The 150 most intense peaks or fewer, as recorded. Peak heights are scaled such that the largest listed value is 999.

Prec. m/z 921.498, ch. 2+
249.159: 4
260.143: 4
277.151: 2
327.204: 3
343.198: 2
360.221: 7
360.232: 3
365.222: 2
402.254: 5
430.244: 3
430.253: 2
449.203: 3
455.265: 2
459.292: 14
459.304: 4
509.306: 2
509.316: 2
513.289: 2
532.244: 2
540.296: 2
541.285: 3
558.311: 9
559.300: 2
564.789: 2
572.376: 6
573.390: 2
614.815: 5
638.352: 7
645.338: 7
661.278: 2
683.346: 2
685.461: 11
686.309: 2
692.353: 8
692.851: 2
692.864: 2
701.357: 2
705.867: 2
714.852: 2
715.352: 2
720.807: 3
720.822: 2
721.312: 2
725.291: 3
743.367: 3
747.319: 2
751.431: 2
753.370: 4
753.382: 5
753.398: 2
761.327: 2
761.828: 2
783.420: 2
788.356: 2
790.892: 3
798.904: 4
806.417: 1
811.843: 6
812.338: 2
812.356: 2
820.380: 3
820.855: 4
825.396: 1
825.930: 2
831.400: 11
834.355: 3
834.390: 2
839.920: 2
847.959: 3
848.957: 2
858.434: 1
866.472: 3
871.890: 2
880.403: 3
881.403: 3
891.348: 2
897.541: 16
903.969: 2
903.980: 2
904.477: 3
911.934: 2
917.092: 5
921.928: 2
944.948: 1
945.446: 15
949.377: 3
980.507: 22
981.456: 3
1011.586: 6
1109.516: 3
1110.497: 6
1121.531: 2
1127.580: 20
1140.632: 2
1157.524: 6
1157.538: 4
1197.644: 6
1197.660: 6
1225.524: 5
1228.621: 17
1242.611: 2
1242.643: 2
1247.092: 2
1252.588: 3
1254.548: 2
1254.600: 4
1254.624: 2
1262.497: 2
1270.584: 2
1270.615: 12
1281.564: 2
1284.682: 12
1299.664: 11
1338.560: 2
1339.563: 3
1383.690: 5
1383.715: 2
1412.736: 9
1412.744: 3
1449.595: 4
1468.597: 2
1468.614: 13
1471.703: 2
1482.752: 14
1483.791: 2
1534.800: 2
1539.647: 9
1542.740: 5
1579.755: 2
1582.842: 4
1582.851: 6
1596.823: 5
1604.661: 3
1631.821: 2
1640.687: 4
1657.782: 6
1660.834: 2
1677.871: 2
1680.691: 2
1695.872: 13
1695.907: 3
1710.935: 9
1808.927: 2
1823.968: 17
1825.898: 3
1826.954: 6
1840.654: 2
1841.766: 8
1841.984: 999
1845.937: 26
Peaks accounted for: 260.143 = b2 | 343.198 = y3-NH3 | 360.221 = y3 | 402.254 = a4 | 430.244 = b4 | 459.292 = y4 | 540.296 = b5-H2O | 541.285 = b5-NH3 | 558.311 = b5 | 572.376 = y5 | 645.338 = b6 | 683.346 = b13-H2O^2 | 685.461 = y6 | 692.353 = b13^2 | 692.851 = b13^2+i | 783.420 = y15-NH3^2 | 798.904 = b15^2 | 831.400 = b8 | 839.920 = b16-NH3^2 | 897.541 = y8 | 945.446 = b9 | 1011.586 = y9 | 1140.632 = y10 | 1157.524 = b11 | 1197.644 = y11 | 1242.611 = a12 | 1252.588 = b12-H2O | 1270.615 = b12 | 1284.682 = y12 | 1383.690 = b13 | 1412.736 = y13 | 1482.752 = b14 | 1582.842 = y15 | 1596.823 = b15 | 1677.871 = b16-H2O | 1695.872 = b16 | 1710.935 = y16 | 1841.984 = parent
Peptide call: MKGLQSGENPDLIVNVK
Posterior probability: 90%
Also possible: none
Molecular formula: C79H136N22O26S
Bond coverage: 14 of 16

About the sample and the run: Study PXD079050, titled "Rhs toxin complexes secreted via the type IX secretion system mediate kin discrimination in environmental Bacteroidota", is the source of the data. Taxonomy: Chryseobacterium nematophagum. The study asks how Rhs toxin complexes (RtnA, RtnB, RtnC) of Chryseobacterium nematophagum are secreted and whether secretion depends on the type IX secretion system. Culture supernatant proteins (secretomes) from wild type and a T9SS mutant were compared by label-free proteomics, three replicates each. Conditions of this sample: material: culture supernatant (secreted proteins); time: overnight culture; extract: TCA precipitation. The protease used was trypsin. Which instrument? timsTOF HT.